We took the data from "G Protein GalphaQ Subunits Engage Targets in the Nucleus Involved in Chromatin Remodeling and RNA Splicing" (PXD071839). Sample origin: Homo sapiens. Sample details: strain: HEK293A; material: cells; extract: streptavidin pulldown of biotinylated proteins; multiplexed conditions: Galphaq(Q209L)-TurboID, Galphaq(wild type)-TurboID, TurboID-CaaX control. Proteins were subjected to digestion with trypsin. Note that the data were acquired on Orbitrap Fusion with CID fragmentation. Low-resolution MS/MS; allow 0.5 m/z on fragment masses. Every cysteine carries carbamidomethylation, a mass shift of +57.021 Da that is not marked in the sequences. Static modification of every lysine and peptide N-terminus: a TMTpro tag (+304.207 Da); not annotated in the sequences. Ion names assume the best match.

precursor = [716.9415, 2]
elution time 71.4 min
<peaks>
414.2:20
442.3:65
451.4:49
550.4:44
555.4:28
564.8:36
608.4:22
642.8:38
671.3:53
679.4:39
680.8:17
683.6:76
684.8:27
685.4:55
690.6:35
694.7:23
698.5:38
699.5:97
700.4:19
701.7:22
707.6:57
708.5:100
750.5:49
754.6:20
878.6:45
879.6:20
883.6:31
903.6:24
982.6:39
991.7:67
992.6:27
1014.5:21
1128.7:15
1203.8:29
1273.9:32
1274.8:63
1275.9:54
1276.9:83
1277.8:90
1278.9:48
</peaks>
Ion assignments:
| m/z | ion |
|---|---|
| 451.4 | y1 |
| 550.4 | y2 |
| 679.4 | y3 |
| 750.5 | y4 |
| 878.6 | y5 |
| 991.7 | y6 |
| 442.3 | b1 |
| 555.4 | b2 |
| 683.6 | b3 |
| 754.6 | b4 |
| 883.6 | b5 |
| 982.6 | b6 |
| 414.2 | a1 |
| 707.6 | precursor-H2O²⁺ |
| 684.8 | b3 13C |
| 879.6 | y5 13C |
| 992.6 | y6 13C |
Proposed sequence: HLQAEVK (confidence 0.99)
PTMs: only the fixed ones | Elemental formula: C52[13C]14H111N13[15N]4O17 | Error: -0.7 ppm | Intensity explained: 41% | Observed mass: 1431.868 Da | Order taken from the database: none